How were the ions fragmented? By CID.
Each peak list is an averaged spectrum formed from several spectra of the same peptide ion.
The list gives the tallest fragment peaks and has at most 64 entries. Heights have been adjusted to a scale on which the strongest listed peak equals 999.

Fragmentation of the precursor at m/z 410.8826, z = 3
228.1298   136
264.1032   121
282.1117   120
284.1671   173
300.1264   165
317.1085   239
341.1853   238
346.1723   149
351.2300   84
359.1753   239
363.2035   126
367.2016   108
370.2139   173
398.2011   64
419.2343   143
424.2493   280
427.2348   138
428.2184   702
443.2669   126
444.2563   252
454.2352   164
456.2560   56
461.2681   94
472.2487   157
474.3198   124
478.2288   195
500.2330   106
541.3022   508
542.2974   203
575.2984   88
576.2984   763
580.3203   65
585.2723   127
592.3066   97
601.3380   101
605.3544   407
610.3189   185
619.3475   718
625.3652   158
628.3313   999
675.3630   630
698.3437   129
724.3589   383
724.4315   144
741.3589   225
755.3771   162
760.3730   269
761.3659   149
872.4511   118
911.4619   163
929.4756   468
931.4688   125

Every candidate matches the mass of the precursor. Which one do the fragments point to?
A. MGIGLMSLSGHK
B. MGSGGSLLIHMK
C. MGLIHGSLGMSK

MGIGLMSLSGHK, listed as A.

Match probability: 0.99
Peak identities: 628.3313 y6; 428.2184 y4; 541.3022 y5; 929.4756 y9; 444.2563 a5; 359.1753 b4; 341.1853 y3; 741.3589 y7-H2O; 542.2974 y5 isotope; 610.3189 y6-H2O; 284.1671 y2; 454.2352 b5-H2O; 911.4619 y9-H2O; 472.2487 b5; 228.1298 internal-GIG; 585.2723 b6-H2O; 264.1032 internal-SGH-H2O; 282.1117 internal-SGH; 872.4511 y8; 367.2016 y11 3+